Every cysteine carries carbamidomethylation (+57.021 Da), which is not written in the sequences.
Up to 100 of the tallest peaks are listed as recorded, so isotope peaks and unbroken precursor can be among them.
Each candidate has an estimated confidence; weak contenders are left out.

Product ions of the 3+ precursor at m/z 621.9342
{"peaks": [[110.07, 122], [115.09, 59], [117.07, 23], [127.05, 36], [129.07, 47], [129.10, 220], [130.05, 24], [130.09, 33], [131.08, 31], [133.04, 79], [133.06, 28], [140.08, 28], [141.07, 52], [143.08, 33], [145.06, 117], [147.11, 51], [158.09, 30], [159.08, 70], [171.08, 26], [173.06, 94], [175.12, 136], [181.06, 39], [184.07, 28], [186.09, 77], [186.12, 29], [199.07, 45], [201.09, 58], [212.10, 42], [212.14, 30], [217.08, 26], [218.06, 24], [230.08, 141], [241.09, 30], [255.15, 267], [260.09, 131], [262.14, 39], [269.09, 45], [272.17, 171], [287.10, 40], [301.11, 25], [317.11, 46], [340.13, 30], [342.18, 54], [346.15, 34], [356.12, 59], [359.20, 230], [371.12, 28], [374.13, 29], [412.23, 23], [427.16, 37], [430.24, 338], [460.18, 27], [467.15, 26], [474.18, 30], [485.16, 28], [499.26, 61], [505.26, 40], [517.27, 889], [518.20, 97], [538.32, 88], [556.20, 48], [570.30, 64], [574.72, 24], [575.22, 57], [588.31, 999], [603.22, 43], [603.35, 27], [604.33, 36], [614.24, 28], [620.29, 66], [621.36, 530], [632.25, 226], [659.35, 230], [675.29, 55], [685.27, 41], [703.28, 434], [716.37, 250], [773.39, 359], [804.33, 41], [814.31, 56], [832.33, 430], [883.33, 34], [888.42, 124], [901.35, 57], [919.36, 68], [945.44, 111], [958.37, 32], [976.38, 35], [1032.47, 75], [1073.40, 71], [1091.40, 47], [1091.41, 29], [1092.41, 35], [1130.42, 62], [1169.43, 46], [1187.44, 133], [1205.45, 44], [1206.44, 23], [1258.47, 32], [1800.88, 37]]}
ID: KGCGDGGAESGDGGAASASPR
Chance of being right: 99%
Explained intensity: 79%
Protein: Eukaryotic peptide chain release factor GTP-binding subunit ERF3A isoform X2 (LOC118264000, A0A9R0CX53)
Location: 3-23
Organism: Spodoptera frugiperda
What each peak is:
* 115.09 = int(AA-CO)
* 117.07 = int(SG-CO)
* 127.05 = int(SG-H2O)
* 129.07 = int(GA)
* 131.08 = int(AS-CO)
* 133.04 = immonium C(cam)
* 141.07 = int(AS-H2O)
* 143.08 = int(AA)
* 145.06 = int(SG)
* 158.09 = y(1)-NH3
* 159.08 = int(AS)
* 173.06 = int(GD)
* 175.12 = y(1)
* 186.09 = int(GGA)
* 186.12 = b(2)
* 199.07 = int(ES-H2O)
* 201.09 = int(AE)
* 217.08 = int(ES)
* 218.06 = int(GC)
* 230.08 = int(GDG)
* 255.15 = y(2)-NH3
* 260.09 = int(SGD)
* 272.17 = y(2)
* 287.10 = int(GDGG)
* 301.11 = int(DGGA)
* 317.11 = int(SGDG)
* 342.18 = y(3)-NH3
* 346.15 = b(3)
* 359.20 = y(3)
* 412.23 = y(4)-H2O
* 430.24 = y(4)
* 460.18 = b(10)(2+)
* 499.26 = y(5)-H2O
* 517.27 = y(5)
* 518.20 = b(5)
* 570.30 = y(6)-H2O
* 574.72 = b(13)(2+)
* 575.22 = b(6)
* 588.31 = y(6)
* 614.24 = b(7)-H2O
* 632.25 = b(7)
* 659.35 = y(7)
* 675.29 = a(8)
* 685.27 = b(8)-H2O
* 703.28 = b(8)
* 716.37 = y(8)
* 773.39 = y(9)
* 804.33 = a(9)
* 814.31 = b(9)-H2O
* 832.33 = b(9)
* 888.42 = y(10)
* 901.35 = b(10)-H2O
* 919.36 = b(10)
* 945.44 = y(11)
* 958.37 = b(11)-H2O
* 976.38 = b(11)
* 1032.47 = y(12)
* 1073.40 = b(12)-H2O
* 1091.41 = b(12)
* 1092.41 = b(12) 13C
* 1130.42 = b(13)-H2O
* 1187.44 = b(14)-H2O
* 1205.45 = b(14)
* 1258.47 = b(15)-H2O

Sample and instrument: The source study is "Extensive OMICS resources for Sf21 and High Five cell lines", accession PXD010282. Organisms in this study: Spodoptera frugiperda and Trichoplusia ni. Proteolysis: trypsin. The software merged each recognised isotope cluster into one peak at charge 1.